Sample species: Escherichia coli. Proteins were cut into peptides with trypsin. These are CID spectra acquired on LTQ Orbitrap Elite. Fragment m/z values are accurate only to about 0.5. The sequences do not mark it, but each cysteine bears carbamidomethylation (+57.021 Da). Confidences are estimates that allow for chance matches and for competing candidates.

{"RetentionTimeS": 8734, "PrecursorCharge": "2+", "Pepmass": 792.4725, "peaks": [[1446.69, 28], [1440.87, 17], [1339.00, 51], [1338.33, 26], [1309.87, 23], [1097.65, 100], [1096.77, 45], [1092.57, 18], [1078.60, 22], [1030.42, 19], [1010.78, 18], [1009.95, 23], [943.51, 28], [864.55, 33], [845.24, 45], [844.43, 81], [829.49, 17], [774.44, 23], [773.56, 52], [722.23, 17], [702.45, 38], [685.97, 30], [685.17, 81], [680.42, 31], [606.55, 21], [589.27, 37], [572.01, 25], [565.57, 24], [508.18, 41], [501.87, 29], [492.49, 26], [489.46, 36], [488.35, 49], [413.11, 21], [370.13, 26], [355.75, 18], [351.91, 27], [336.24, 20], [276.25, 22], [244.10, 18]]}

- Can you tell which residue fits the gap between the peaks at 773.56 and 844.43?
  Between the peaks lies a gap of 70.87, matching alanine (A), for which the residue mass is 71.04.

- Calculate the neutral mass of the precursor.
  1582.930 Da, calculated as (m/z − 1.00728) × 2.

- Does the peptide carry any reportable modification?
  Modifications to report: none.

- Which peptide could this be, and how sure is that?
  - TLPELSVAALTEIVK | confident, 99%

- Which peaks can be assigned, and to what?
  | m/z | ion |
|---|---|
| 844.43 | y8 |
| 773.56 | y7 |
| 1339.00 | b13 |
| 488.35 | y4 |
| 1096.77 | b11 |
| 845.24 | y8 isotope |
| 702.45 | y6 |
| 589.27 | y5 |
| 864.55 | b9-H2O |
| 943.51 | y9 |
| 774.44 | y7 isotope |
| 1078.60 | b11-H2O |
| 413.11 | a4 |
| 1030.42 | y10 |
| 722.23 | b7-H2O |